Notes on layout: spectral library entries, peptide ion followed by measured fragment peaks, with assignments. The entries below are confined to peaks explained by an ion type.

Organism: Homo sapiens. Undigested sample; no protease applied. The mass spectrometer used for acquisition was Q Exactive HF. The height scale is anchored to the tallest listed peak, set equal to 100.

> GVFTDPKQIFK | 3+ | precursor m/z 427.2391
101.108 5 imm. K
120.081 78 imm. F
129.102 100 a2
130.086 10 y1-NH3
147.113 13 y1
157.097 11 b2
294.181 6 y2
354.214 6 int. PKQ
380.739 24 y6²⁺
467.297 5 int. PKQI
488.776 3 y8²⁺
517.311 3 y4-H2O
535.322 4 y4
614.364 4 int. PKQIF
663.419 4 y5
760.473 14 y6
875.491 2 y7
Estimated confidence: 0.99